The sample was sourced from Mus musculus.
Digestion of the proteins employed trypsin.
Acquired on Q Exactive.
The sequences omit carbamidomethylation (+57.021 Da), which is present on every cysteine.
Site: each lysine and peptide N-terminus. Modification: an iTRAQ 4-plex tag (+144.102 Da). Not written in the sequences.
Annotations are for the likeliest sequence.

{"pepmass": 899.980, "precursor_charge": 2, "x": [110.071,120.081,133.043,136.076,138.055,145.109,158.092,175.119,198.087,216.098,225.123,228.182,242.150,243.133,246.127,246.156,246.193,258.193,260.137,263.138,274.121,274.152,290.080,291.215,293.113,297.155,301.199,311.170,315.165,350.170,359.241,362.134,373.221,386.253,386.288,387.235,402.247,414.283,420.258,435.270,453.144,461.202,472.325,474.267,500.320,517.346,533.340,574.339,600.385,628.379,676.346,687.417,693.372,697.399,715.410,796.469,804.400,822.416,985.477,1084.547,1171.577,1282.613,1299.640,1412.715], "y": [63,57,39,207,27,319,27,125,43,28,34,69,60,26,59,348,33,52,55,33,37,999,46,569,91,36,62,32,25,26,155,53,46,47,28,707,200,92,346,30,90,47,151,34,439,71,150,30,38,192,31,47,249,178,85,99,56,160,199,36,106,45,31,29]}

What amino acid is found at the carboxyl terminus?
Residue: lysine (K).

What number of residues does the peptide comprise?
12 residues in total.

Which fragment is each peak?
C(cam) immonium 133.043 | Y immonium 136.076 | whole tag 145.109 | int(QS-H2O) 198.087 | int(QS) 216.098 | int(IE-H2O) 225.123 | int(LQ) 242.150 | int(IE) 243.133 | int(CI-CO) 246.127 | a1 246.156 | int(VY) 263.138 | int(CI) 274.121 | b1 274.152 | int(EC) 290.080 | y1 291.215 | int(YE) 293.113 | int(QSV-H2O) 297.155 | int(QSV) 315.165 | int(SVY) 350.170 | a2 359.241 | b2 387.235 | y2-H2O 402.247 | y2 420.258 | int(YEC) 453.144 | a3 472.325 | b3 500.320 | y3 533.340 | a4 600.385 | b4 628.379 | y4-NH3 676.346 | a5 687.417 | y4 693.372 | b5-H2O 697.399 | b5 715.410 | b6-H2O 796.469 | y5-H2O 804.400 | y5 822.416 | y6 985.477 | y7 1084.547 | y8 1171.577 | y9-NH3 1282.613 | y9 1299.640 | y10 1412.715

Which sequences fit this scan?
EILQSVYECIEK
Posterior probability: 99%
Alternative assignments: none in contention

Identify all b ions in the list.
b1, b2, b3, b4 and b5.

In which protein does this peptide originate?
Glycerol kinase (Gk, Q64516), residues 59 to 70.

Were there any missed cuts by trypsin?
It has none.